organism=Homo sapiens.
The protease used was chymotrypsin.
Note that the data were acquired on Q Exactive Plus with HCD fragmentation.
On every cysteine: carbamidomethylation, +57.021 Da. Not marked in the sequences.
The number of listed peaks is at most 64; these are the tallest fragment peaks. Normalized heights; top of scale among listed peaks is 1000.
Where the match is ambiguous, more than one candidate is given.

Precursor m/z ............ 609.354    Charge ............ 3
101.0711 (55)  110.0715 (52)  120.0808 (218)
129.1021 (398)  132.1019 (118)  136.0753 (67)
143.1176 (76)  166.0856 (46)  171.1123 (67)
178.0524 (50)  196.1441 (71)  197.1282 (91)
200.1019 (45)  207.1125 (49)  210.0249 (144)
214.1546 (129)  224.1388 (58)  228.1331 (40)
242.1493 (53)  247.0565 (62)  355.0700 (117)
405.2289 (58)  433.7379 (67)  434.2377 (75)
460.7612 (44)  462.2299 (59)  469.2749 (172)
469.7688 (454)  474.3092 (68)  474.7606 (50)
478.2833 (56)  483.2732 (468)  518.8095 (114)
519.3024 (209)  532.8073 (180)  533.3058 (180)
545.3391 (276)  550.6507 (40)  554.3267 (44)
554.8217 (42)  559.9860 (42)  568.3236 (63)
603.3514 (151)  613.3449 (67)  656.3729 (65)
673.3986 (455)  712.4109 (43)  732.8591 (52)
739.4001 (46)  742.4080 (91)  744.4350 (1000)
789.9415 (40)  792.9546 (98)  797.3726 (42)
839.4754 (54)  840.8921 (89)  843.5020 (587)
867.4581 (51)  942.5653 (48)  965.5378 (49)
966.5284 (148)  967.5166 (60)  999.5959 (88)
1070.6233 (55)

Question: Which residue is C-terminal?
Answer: L/I (leucine or isoleucine).

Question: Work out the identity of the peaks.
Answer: 132.10 y(1) +L, 545.34 y(5), 673.40 y(6) +Q, 744.44 y(7) +A, 843.50 y(8) +V, 942.57 y(9) +V, 999.60 y(10) +G, 1070.62 y(11) +A, 792.95 y(15)^2, 242.15 b(2) +QL, 656.37 y(6)-NH3, 224.14 b(2)-H2O, 739.40 b(6)-NH3, 405.23 b(7)-H2O^2, 867.46 b(8)-NH3, 433.74 b(8)-H2O^2, 965.54 b(9)-H2O, 966.53 b(9)-NH3, 483.27 b(9)-H2O^2, 532.81 b(10)-H2O^2, 533.31 b(10)-NH3^2, 568.32 b(11)-H2O^2, 101.07 a(1), 214.15 a(2), 603.35 prec-H2O^3, 143.12 int(VA-CO), 171.11 int(VA), 200.10 int(AQ), 228.13 int(AGV), 434.24 b(8)-H2O^2 iso1

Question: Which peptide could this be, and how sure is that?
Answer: QLKEKEAGVVAQARSVL, 0.99

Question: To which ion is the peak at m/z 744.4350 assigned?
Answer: You are looking at y(7) at m/z 744.4350, which corresponds to the last 7 residues (AQARSVL), charge 1+.

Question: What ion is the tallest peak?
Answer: m/z 744.4350: y(7), the last 7 residues (AQARSVL), charge 1+.